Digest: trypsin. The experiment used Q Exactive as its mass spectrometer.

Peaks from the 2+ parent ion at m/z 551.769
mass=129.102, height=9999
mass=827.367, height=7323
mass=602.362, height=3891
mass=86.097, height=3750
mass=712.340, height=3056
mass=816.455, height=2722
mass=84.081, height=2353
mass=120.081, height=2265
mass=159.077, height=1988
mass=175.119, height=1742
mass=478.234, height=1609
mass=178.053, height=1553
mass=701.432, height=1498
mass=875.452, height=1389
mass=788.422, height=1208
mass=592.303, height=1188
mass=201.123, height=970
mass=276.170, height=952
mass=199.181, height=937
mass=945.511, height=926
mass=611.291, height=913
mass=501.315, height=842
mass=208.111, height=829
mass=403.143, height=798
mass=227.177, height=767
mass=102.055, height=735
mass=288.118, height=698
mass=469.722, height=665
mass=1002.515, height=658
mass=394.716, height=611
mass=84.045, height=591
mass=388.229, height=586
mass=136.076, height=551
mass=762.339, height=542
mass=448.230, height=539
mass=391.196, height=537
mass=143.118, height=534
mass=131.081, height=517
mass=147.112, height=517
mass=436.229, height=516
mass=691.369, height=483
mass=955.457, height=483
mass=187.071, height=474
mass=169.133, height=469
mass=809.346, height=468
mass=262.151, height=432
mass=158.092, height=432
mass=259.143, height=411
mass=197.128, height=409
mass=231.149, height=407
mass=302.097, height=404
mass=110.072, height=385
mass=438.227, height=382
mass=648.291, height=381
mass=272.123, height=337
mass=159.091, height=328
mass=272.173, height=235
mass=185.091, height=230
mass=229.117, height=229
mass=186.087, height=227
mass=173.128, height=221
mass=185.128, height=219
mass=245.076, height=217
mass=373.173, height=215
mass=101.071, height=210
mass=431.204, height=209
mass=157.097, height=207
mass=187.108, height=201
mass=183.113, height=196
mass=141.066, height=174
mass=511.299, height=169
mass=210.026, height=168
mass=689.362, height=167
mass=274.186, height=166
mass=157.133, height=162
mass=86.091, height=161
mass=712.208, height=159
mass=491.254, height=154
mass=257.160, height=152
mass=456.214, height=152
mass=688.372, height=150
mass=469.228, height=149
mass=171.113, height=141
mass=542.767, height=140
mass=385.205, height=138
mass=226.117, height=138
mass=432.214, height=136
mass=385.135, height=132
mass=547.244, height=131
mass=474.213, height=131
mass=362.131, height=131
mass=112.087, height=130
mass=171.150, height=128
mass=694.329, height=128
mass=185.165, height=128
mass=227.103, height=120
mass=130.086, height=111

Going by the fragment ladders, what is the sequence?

A precursor at m/z 551.769 with charge 2+ means a neutral mass of 1101.523 Da.

y series read C-terminus first; origin at water plus a proton (19.018):
y1 175.119: +156.101 = R
y2 262.151: +87.032 = S
y3 448.230: +186.079 = W
y4 611.291: +163.061 = Y
y5 712.340: +101.049 = T
y6 827.367: +115.027 = D
y7 955.457: +128.090 = K
Subtracting the last y ion from MH+: 147.07 = F

From the N-terminus, the b series, with one proton (1.007) as its origin:
b2 276.170: +275.163 = perhaps F + K (order unknown)
b3 391.196: +115.026 = D

FKDTYWSR matches; calculated mass 1101.524 Da.

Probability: 99%
Annotation: 827.367 -> y6+ | 712.340 -> y5+ | 84.081 -> Imm-K-NH3 | 120.081 -> Imm-F | 175.119 -> y1+ | 478.234 -> y7++ | 276.170 -> b2+ | 611.291 -> y4+ | 469.722 -> y7-NH3++ | 136.076 -> Imm-Y | 448.230 -> y3+ | 391.196 -> b3+ | 955.457 -> y7+ | 262.151 -> y2+ | 158.092 -> y1-NH3+ | 259.143 -> b2-NH3+ | 159.091 -> Imm-W | 431.204 -> y3-NH3+ | 469.228 -> y7-H2O++ | 542.767 -> precursor-H2O++ | 112.087 -> Imm-R-NH3 | 694.329 -> y5-H2O+
Likely interfering peptide: LLSPVTSTAGR, 2+, precursor 551.32. Ions: 227.177 -> b2+ | 491.254 -> y5+ | 592.303 -> y6+ | 691.369 -> y7+ | 788.422 -> y8+ | 875.452 -> y9+